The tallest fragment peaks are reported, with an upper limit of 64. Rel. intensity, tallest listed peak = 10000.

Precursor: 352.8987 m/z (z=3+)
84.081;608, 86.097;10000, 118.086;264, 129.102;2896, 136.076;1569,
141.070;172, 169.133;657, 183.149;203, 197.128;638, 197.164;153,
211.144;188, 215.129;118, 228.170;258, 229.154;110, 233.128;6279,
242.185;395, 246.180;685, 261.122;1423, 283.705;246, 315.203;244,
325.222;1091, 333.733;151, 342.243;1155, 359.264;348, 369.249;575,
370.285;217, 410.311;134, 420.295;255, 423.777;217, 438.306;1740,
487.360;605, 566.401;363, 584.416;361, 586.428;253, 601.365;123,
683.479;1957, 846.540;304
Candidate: LPYPVKIKV - firm
Modifications: none
Chemical formula: C53H89N11O11
Calculated monoisotopic mass: 1055.6743 Da
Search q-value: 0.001
Observed mass: 1055.674 Da
Interpreted peaks: 84.08 -> imm(K-NH3) | 86.10 -> imm(L/I) | 118.09 -> y1 | 136.08 -> imm(Y) | 169.13 -> internal PV-CO | 183.15 -> a2 | 197.13 -> internal PV | 211.14 -> b2 | 228.17 -> y2-H2O | 229.15 -> y2-NH3 | 233.13 -> internal PY-CO | 242.19 -> internal KI | 246.18 -> y2 | 261.12 -> internal PY | 315.20 -> y8 3+ | 325.22 -> internal PVK | 333.73 -> y6-NH3 2+ | 342.24 -> y6 2+ | 359.26 -> y3 | 423.78 -> y7 2+ | 438.31 -> internal PVKI | 487.36 -> y4 | 566.40 -> internal PVKIK | 586.43 -> y5 | 683.48 -> y6 | 846.54 -> y7

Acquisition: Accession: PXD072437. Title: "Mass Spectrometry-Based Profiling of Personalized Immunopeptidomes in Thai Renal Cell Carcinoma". Taxonomy: Homo sapiens. These are peptides measured without any protease digest. The instrument used was Q Exactive HF.